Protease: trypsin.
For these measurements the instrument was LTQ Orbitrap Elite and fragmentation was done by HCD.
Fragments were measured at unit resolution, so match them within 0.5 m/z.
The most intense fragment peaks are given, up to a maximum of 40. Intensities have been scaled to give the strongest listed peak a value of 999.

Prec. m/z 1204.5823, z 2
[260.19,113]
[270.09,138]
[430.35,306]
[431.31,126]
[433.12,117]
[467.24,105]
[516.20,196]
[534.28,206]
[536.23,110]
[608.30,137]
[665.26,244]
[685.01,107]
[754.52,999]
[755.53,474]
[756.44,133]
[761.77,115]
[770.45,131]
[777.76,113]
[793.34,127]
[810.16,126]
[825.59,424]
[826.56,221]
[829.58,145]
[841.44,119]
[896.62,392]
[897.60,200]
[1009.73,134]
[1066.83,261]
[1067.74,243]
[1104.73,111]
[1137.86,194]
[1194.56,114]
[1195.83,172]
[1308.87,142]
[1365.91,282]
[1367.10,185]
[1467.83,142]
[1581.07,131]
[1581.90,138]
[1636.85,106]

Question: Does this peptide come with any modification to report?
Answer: Negative.

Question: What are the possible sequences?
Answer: DMADTMYNTGNGAGLAAPQVGILK
How sure: 0.99
Competing matches: none

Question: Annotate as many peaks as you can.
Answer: 260.19: y2+; 430.35: y4+; 433.12: b4+; 516.20: b5-H2O+; 534.28: b5+; 665.26: b6+; 754.52: y7+; 755.53: y7+ isotope; 825.59: y8+; 826.56: y8+ isotope; 896.62: y9+; 897.60: y9+ isotope; 1009.73: y10+; 1066.83: y11+; 1137.86: y12+; 1195.83: prec-H2O++; 1308.87: y14+; 1365.91: y15+; 1367.10: y15+ isotope; 1581.07: y17+; 1581.90: y17+ isotope; 1636.85: b17-H2O+

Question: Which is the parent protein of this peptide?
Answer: Peptide deformylase (def, B8I3U9, Ruminiclostridium cellulolyticum), residues 34 to 57.

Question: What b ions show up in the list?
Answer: b4, b5 and b6.